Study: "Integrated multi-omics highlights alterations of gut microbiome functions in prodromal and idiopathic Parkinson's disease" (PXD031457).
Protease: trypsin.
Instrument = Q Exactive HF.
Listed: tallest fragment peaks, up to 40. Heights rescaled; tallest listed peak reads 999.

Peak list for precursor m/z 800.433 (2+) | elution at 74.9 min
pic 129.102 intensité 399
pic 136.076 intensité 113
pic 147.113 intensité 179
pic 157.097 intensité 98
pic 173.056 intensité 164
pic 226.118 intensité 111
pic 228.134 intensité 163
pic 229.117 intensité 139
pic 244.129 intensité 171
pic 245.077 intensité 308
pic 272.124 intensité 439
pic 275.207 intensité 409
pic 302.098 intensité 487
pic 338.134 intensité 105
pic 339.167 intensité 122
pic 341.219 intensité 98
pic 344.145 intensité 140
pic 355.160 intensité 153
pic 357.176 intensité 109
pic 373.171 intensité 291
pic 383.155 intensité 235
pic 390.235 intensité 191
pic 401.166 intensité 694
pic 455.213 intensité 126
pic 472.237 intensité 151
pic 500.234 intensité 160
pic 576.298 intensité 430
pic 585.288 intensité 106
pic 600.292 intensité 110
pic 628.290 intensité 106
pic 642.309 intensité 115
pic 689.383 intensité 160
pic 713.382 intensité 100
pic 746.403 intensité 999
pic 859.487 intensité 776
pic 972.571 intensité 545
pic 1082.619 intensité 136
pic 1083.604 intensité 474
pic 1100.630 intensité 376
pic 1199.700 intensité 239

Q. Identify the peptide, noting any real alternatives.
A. VGDEVQLLGLGEDKK, probability 99%

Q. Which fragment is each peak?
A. [(746.403, "y7"), (859.487, "y8"), (401.166, "b4"), (972.571, "y9"), (302.098, "int(GDE)"), (1083.604, "y10-NH3"), (272.124, "b3"), (576.298, "y5"), (275.207, "y2"), (129.102, "a2"), (1100.630, "y10"), (245.077, "int(DE)"), (373.171, "a4"), (1199.700, "y11"), (383.155, "b4-H2O"), (390.235, "y3"), (147.113, "y1"), (244.129, "a3"), (173.056, "int(GD)"), (228.134, "int(VQ)"), (689.383, "y6"), (500.234, "b5"), (472.237, "a5"), (344.145, "int(DEV)"), (229.117, "int(EV)"), (1082.619, "y10-H2O"), (339.167, "int(EVQ-H2O)"), (357.176, "int(EVQ)"), (628.290, "b6"), (713.382, "y13-H2O 2+"), (341.219, "int(VQL)"), (157.097, "b2")]

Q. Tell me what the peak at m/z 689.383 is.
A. The ion y6 gives the peak at m/z 689.383; it corresponds to the last 6 residues (LGEDKK), charge 1+.